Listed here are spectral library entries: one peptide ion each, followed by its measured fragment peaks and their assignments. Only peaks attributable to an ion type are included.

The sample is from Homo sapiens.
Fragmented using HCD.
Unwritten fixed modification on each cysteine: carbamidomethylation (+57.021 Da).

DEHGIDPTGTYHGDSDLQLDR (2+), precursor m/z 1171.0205
175.119 38 y1
195.088 10 int HG
249.099 4 int EH-H2O
267.109 8 int EH
290.146 6 y2
308.173 6 int HGI
324.131 4 int EHG
364.126 13 b3-H2O
382.136 38 b3
403.231 5 y3
411.164 5 a4
421.149 4 b4-H2O
423.199 37 int HGID
439.158 74 b4
524.247 17 a5
531.290 5 y4
534.232 8 b5-H2O
552.242 33 b5
644.374 39 y5
649.259 8 b6-H2O
667.269 100 b6
759.404 4 y6
828.427 3 y7-H2O
828.886 3 y15-H2O++
837.892 12 y15++
846.432 37 y7
847.363 5 b8-H2O
865.369 3 b8
961.463 3 y8
980.456 6 y18++
1018.484 18 y9
1155.538 16 y10
1162.025 3 p-H2O++
1318.606 11 y11
1323.564 5 b12
1419.656 6 y12
1476.672 14 y13
1495.625 4 b14
1577.723 6 y14
1656.770 7 y15-H2O
1657.754 9 y15-NH3
1674.774 68 y15
1789.811 8 y16
1959.911 3 y18
1960.929 4 y18 isotope
Reliability: very high, 99%

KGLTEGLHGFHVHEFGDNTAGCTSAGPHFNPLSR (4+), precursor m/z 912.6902
110.072 90 immonium H
120.081 35 immonium F
175.119 89 y1
472.288 74 y4
484.260 49 y8++
512.771 45 y9++
548.289 29 y10++
586.332 51 y5
589.310 54 b11++
638.846 34 b12++
707.374 58 b13++
733.400 81 y6
750.854 24 y14++
751.356 24 y14++ isotope
771.894 34 b14++
772.397 57 b14++ isotope
791.355 52 y22+++
836.463 25 b8
893.919 37 y17++
908.184 30 p-H2O++++
908.432 91 p-NH3++++
908.682 70 p-NH3++++ isotope
967.511 69 y8
979.941 46 y19++
1024.532 100 y9
1040.552 23 b10
1053.477 52 y20++
1053.978 81 y20++ isotope
1095.573 39 y10
1117.999 31 y21++
1118.502 59 y21++ isotope
1177.611 27 b11
1182.603 41 y11
1186.527 55 y22++
1276.681 46 b12
1283.652 26 y12
Reliability: very high, 99%

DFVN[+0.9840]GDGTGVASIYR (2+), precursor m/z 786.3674
143.117 15 int VA-CO
171.112 9 int VA
175.118 41 y1
235.107 68 a2
263.101 76 b2
338.181 9 y2
387.150 6 int VN[+0.9840]GD
538.295 33 y4
596.776 6 y12-H2O++
609.334 38 y5
646.312 15 y13-H2O++
655.325 41 y13++
765.426 36 y7
866.467 16 y8
923.493 31 y9
1038.524 13 y10
1095.538 18 y11
1104.457 6 b12-NH3
1192.554 6 y12-H2O
1193.550 8 y12-NH3
1210.564 100 y12
1309.615 8 y13
Reliability: very high, 99%